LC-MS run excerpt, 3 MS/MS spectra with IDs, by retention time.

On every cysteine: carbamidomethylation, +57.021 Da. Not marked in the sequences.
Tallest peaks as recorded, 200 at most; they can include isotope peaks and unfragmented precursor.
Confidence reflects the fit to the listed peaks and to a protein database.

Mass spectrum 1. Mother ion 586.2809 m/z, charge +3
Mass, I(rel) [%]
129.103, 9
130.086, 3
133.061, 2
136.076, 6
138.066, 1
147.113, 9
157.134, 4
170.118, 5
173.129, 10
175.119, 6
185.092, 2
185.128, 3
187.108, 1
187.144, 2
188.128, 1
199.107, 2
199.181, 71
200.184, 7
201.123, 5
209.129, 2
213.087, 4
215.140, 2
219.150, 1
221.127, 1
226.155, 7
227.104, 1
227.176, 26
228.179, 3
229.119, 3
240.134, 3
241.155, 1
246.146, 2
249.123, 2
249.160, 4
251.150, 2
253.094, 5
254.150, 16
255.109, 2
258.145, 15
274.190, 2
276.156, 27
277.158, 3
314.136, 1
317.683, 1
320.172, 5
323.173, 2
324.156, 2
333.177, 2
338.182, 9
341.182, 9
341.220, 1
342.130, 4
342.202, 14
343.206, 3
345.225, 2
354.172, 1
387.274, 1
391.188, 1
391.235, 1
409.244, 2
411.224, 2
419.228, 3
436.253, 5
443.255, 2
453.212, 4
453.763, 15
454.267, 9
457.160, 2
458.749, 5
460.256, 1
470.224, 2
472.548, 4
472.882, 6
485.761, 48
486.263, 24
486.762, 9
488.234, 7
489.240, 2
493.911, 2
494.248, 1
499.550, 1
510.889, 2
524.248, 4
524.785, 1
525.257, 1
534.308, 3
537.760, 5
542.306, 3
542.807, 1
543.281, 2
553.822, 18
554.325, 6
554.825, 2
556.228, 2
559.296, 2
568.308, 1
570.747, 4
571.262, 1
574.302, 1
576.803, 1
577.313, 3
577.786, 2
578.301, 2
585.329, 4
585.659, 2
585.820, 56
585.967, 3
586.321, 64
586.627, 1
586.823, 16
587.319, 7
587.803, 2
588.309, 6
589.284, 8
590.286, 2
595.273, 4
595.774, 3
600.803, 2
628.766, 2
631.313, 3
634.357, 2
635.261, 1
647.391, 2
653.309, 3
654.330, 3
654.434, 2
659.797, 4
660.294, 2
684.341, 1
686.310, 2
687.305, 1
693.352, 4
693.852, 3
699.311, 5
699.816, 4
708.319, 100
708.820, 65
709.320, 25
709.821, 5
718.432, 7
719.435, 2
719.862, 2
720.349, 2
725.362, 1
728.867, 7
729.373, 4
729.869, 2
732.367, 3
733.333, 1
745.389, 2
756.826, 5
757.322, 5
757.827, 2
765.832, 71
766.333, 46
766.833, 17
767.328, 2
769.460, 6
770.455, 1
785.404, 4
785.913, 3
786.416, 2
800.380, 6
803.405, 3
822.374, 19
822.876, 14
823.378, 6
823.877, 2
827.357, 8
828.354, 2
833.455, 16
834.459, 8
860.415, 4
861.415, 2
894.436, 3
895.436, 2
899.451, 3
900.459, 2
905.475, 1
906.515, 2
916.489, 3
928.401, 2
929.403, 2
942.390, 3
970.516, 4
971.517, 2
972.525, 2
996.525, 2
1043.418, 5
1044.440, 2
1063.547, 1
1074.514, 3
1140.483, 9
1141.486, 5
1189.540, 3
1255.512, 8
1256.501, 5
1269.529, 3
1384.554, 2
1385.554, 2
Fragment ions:
708.319 → y12^2+
765.832 → y13^2+
199.181 → a2
708.820 → y12^2+ M+1
766.333 → y13^2+ M+1
276.156 → y2
227.176 → b2
709.320 → y12^2+ M+2
822.374 → y14^2+
766.833 → y13^2+ M+2
258.145 → y2-18
822.876 → y14^2+ M+1
342.202 → b3
129.103 → y1-18
147.113 → y1
589.284 → y5
488.234 → y4
200.184 → a2 M+1
823.378 → y14^2+ M+2
472.882 → y12^3+ M+1
757.322 → y13-17^2+
709.821 → y12^2+ M+3
201.123 → internal LD-28
756.826 → y13-18^2+
537.760 → y9^2+
699.311 → y12-18^2+
213.087 → internal DP
659.797 → y11^2+
342.130 → internal DPE
595.273 → y10^2+
860.415 → y7
472.548 → y12^3+
699.816 → y12-18^2+ M+1
130.086 → y1-17
1074.514 → y9
1189.540 → y10
277.158 → y2 M+1
228.179 → b2 M+1
229.119 → internal LD
343.206 → b3 M+1
595.774 → y10^2+ M+1
199.107 → internal TP
590.286 → y5 M+1
489.240 → y4 M+1
185.092 → internal DP-28
757.827 → y13-17^2+ M+1
457.160 → internal DPED
510.889 → y13^3+
660.294 → y11^2+ M+1
861.415 → y7 M+1
556.228 → internal PEDVD
767.328 → y13^2+ M+3
686.310 → y6-18
823.877 → y14^2+ M+3
470.224 → y4-18
568.308 → b5
314.136 → internal DTP
227.104 → internal PE
391.188 → y3
Peptide call: LLDPEDVDRDTPDEK (confident, 99%)
Mass error: +2.6 ppm
Organism: Pristionchus pacificus
Precursor neutral mass: 1755.821 Da
Residues whose order the peaks leave open: V7-D8, R9-D10

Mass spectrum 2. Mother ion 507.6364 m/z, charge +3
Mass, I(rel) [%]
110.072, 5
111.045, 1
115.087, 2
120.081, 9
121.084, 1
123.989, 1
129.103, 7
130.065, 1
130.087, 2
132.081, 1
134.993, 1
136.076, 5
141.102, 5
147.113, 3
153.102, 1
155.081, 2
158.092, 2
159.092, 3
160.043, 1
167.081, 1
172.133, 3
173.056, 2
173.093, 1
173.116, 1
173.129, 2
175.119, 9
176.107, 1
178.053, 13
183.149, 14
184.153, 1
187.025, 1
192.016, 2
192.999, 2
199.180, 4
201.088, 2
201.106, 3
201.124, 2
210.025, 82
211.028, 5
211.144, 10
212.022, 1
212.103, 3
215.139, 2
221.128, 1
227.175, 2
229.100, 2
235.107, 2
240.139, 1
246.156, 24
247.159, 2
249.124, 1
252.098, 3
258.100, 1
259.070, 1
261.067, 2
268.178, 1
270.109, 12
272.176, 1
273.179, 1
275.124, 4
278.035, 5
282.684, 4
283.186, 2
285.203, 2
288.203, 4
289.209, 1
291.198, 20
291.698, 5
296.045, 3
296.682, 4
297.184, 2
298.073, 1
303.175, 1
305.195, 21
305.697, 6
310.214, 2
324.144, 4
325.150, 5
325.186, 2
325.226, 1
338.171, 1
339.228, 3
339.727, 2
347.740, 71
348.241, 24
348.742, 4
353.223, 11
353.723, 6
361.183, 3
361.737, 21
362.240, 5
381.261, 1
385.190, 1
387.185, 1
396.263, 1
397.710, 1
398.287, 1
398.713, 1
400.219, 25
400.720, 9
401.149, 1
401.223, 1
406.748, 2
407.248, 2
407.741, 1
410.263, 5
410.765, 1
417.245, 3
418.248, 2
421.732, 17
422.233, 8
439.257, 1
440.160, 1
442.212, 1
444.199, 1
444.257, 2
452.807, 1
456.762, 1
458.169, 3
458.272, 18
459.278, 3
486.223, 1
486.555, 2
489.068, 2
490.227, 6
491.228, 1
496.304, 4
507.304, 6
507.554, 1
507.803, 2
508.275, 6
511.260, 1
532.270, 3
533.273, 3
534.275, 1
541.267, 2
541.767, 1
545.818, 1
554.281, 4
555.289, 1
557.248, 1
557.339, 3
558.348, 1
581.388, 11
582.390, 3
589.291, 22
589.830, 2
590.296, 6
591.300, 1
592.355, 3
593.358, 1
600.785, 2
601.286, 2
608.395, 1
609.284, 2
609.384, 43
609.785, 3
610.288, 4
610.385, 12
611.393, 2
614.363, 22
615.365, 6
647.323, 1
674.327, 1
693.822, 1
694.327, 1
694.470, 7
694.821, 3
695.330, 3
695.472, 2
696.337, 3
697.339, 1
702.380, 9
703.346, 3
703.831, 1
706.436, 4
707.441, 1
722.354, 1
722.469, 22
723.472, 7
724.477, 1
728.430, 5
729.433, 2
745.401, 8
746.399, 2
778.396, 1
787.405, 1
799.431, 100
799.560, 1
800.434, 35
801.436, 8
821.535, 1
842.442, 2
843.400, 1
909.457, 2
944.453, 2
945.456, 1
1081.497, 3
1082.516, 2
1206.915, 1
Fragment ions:
799.431 → y7
609.384 → b5
800.434 → y7 M+1
400.219 → y7^2+
246.156 → y2
589.291 → y5
722.469 → b6
305.195 → b5^2+
361.737 → b6^2+
183.149 → internal IP-28
610.385 → b5 M+1
353.223 → b6-17^2+
581.388 → a5
211.144 → internal IP
175.119 → y1
400.720 → y7^2+ M+1
702.380 → y6
801.436 → y7 M+2
723.472 → b6 M+1
694.470 → a6
305.697 → b5^2+ M+1
353.723 → b6-17^2+ M+1
490.227 → y4
590.296 → y5 M+1
410.263 → b7^2+
362.240 → b6^2+ M+1
296.682 → b5-17^2+
554.281 → internal PIVED
496.304 → b4
199.180 → internal II-28
212.103 → internal PN
582.390 → a5 M+1
361.183 → y3
592.355 → b5-17
227.175 → internal II
285.203 → b2
695.472 → a6 M+1
297.184 → b5-17^2+ M+1
310.214 → internal PIV
325.186 → internal PNI
158.092 → y1-17
247.159 → y2 M+1
611.393 → b5 M+2
184.153 → internal IP-28 M+1
268.178 → b2-17
410.765 → b7^2+ M+1
491.228 → y4 M+1
401.223 → y7^2+ M+2
593.358 → b5-17 M+1
724.477 → b6 M+2
456.762 → y8^2+
240.139 → b4-17^2+
591.300 → y5 M+2
555.289 → internal PIVED M+1
439.257 → internal PIVE
Peptide call: KRPNIIPIVEDAR (confident, 99%)
Mass error: +2.6 ppm
Organism: Pristionchus pacificus
Precursor neutral mass: 1519.887 Da
Residues whose order the peaks leave open: K1-R2, P3-N4

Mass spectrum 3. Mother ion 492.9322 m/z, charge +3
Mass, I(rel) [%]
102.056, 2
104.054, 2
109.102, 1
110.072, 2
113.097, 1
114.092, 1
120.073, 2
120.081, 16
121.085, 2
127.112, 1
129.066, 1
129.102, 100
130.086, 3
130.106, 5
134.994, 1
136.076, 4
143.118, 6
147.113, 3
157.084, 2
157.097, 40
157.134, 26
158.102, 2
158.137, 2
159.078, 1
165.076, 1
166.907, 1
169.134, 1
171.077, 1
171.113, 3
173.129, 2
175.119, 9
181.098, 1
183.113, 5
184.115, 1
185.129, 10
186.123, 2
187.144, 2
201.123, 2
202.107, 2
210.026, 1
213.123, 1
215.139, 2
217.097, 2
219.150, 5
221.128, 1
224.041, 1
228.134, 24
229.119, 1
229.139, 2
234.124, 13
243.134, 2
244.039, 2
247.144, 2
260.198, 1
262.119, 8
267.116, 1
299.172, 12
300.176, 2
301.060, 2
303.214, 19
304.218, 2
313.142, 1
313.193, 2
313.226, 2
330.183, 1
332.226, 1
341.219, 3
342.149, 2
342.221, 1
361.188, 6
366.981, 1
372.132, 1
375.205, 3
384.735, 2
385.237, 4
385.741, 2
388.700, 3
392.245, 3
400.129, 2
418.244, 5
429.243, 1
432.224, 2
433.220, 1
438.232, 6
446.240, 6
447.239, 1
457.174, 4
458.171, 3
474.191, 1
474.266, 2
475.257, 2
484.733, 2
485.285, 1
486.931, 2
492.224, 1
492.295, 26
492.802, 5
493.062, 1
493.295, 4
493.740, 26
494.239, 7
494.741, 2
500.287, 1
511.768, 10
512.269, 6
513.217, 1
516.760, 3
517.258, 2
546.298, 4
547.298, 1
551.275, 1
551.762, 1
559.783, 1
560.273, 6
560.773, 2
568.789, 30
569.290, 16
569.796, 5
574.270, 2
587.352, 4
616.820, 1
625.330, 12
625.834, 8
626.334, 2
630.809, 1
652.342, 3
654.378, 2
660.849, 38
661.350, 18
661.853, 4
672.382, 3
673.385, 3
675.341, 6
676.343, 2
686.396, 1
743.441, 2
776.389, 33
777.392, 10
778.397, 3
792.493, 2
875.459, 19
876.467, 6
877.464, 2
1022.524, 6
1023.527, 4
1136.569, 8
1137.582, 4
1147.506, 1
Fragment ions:
129.102 → a2
157.097 → b2
660.849 → y11^2+
776.389 → y6
568.789 → y9^2+
157.134 → internal AI-28
228.134 → b3
303.214 → y2
875.459 → y7
661.350 → y11^2+ M+1
120.081 → F immonium
569.290 → y9^2+ M+1
234.124 → internal NF-28
625.330 → y10^2+
299.172 → internal AIN
185.129 → internal AI
511.768 → y8^2+
777.392 → y6 M+1
175.119 → y1
262.119 → internal NF
1136.569 → y9
625.834 → y10^2+ M+1
675.341 → y5
876.467 → y7 M+1
1022.524 → y8
512.269 → y8^2+ M+1
143.118 → internal VA-28
361.188 → internal NFV
446.240 → internal AINF
560.273 → y9-17^2+
438.232 → y7^2+
418.244 → y3
183.113 → internal VT-18
130.106 → a2 M+1
569.796 → y9^2+ M+2
219.150 → internal FV-28
1137.582 → y9 M+1
661.853 → y11^2+ M+2
546.298 → y4
1023.527 → y8 M+1
388.700 → y6^2+
341.219 → b4
171.113 → internal VA
778.397 → y6 M+2
652.342 → y11-17^2+
375.205 → internal INF
102.056 → E immonium
201.123 → internal VT
313.226 → a4
247.144 → internal FV
229.139 → b3 M+1
173.129 → internal VT-28
304.218 → y2 M+1
626.334 → y10^2+ M+2
158.102 → b2 M+1
300.176 → internal AIN M+1
560.773 → y9-17^2+ M+1
676.343 → y5 M+1
486.931 → prec-18^3+
121.085 → F immonium M+1
158.137 → internal AI-28 M+1
877.464 → y7 M+2
616.820 → y10-17^2+
559.783 → y9-18^2+
447.239 → internal AINF M+1
547.298 → y4 M+1
342.221 → b4 M+1
184.115 → internal VT-18 M+1
Peptide call: GVAINFVTEQDKR (confident, 99%)
Mass error: +1.0 ppm
Organism: Pristionchus pacificus
Precursor neutral mass: 1475.775 Da
Residues whose order the peaks leave open: G1-V2

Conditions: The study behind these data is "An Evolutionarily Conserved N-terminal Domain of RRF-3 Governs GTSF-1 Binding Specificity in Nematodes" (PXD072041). The study covers Caenorhabditis briggsae and Pristionchus pacificus. Gravid adult lysate immunoprecipitation; short SDS-PAGE run, in-gel trypsin digestion, StageTip desalting; nano-LC C18 94 min gradient on Q Exactive Plus, top 10 data-dependent acquisition, label-free quantification with MaxQuant. Sample details: material: whole animals (gravid adults); genotype: wild type; treatment: IgG control (rabbit IgG); time: adult; extract: immunoprecipitation. The digesting enzyme was trypsin. The instrument was Q Exactive Plus, and the fragmentation method was HCD.